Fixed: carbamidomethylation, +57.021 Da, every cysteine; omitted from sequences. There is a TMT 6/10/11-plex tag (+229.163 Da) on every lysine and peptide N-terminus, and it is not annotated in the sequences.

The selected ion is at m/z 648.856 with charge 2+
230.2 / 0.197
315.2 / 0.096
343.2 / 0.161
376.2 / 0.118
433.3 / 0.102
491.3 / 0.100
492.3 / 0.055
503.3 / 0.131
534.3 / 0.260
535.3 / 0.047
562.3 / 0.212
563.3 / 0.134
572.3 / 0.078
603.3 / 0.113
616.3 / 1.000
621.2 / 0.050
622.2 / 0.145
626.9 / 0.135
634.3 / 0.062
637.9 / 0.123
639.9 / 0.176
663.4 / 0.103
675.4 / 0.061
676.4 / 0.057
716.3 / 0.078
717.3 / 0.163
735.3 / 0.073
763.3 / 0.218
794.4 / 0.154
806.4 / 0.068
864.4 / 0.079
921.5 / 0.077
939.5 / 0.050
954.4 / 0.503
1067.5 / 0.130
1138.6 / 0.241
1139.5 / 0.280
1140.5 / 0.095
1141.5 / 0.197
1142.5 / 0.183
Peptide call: ICMETGK, probability 0.99
Mods: only the fixed ones; Molecular formula: C49[13C]8H99N11[15N]2O16S2; Monoisotopic mass: 1295.6983 Da; Intensity explained: 53%; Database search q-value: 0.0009; Protein: E3 ubiquitin-protein ligase RNF213 (RNF213, Q63HN8); Measured neutral mass: 1295.697 Da
Ion assignments: 315.2 = a1 | 343.2 = b1 | 376.2 = y1 | 433.3 = y2 | 503.3 = b2 | 534.3 = y3 | 535.3 = y3 M+1 | 616.3 = b3-H2O | 634.3 = b3 | 639.9 = precursor-H2O^2 | 663.4 = y4 | 735.3 = a4 | 763.3 = b4 | 794.4 = y5 | 864.4 = b5 | 921.5 = b6 | 954.4 = y6

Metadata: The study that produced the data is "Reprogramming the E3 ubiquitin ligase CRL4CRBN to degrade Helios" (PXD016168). The sample was sourced from Homo sapiens. Proteolytic enzyme: trypsin. Run on Orbitrap Fusion Lumos, fragmented with CID. Fragments were measured at unit resolution, so match them within 0.5 m/z.